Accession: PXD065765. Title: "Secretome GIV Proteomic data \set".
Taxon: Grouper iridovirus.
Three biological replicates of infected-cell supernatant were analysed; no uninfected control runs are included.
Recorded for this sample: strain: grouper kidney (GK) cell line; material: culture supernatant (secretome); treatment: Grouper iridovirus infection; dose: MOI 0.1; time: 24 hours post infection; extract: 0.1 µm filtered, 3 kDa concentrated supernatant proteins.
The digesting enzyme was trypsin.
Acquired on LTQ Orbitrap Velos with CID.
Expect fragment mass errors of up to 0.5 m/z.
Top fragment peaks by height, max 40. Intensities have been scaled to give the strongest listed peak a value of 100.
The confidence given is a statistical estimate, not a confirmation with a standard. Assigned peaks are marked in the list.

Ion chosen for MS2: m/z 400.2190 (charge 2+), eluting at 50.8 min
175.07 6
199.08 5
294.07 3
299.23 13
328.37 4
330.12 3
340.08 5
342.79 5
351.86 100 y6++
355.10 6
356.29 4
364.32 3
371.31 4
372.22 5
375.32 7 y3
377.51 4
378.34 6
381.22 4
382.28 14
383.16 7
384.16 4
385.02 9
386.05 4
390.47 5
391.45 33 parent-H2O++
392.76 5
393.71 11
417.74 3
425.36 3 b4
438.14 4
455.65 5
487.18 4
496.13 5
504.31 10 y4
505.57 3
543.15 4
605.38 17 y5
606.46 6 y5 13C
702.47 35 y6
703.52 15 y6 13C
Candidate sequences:
1. PPTETVR [0.99]
Elemental formula: C34H58N10O12
Intensity explained: 57%
Protein match: Alpha-2-macroglobulin (A2M, Q7SIH1)
Residues: 728-734
Organism: Bos taurus
Precursor neutral mass: 798.423 Da
Specificity: one end was not made by the enzyme
Residues the ladder does not order: T5-R7